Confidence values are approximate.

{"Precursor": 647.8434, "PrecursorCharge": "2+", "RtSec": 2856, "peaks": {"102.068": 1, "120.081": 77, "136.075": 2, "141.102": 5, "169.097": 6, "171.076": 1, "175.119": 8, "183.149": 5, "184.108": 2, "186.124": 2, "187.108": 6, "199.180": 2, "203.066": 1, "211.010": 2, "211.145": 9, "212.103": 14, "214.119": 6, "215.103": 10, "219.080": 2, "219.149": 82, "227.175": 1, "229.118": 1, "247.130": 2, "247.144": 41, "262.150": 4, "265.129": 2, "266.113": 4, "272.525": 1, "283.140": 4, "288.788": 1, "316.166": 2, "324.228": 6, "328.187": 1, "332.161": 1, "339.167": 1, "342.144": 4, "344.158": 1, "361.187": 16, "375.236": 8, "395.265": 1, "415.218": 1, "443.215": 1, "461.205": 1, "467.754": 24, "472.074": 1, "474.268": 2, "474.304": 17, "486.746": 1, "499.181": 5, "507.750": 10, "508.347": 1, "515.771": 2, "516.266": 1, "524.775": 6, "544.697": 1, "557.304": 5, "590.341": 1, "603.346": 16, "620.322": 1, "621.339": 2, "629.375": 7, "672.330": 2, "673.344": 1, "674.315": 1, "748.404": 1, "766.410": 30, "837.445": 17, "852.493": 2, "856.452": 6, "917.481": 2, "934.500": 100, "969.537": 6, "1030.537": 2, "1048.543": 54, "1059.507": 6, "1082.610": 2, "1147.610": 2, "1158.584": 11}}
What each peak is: 120.081 Imm-F | 136.075 Imm-Y | 141.102 int(PA-CO) | 169.097 int(PA) | 175.119 y1 | 184.108 int(NP-CO) | 186.124 int(VN-CO) | 212.103 int(NP) | 214.119 int(VN) | 219.149 a2 | 229.118 int(EV) | 247.144 b2 | 262.150 y2 | 283.140 int(NPA) | 332.161 int(PAY) | 344.158 b3-NH3 | 361.187 b3 | 375.236 y3 | 461.205 int(PAYE) | 467.754 y8++ | 474.304 y4 | 515.771 y9-H2O++ | 516.266 y9-NH3++ | 524.775 y9++ | 603.346 y5 | 748.404 y6-H2O | 766.410 y6 | 837.445 y7 | 917.481 y8-NH3 | 934.500 y8 | 1030.537 y9-H2O | 1048.543 y9 | 1147.610 y10
Putative peptide: FVNPAYEVLSR (99%)
Elemental formula: C60H91N15O17 | Theoretical neutral mass: 1293.6717 Da | Precursor error: +0.4 ppm | Source protein: Sll1384 protein (sll1384, P74157) | Observed mass: 1293.672 Da

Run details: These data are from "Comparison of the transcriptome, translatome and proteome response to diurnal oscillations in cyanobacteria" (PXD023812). The sample comes from Synechocystis sp. PCC 6803 substr. GT-I. The sample: strain: PCC 6803 substrain GT-I; material: cells; medium: BG-11; setting: turbidostat photobioreactor, artificial day-night light regime, 7% CO2. Proteins were subjected to digestion with trypsin. Acquisition details: instrument Q Exactive HF, fragmentation HCD.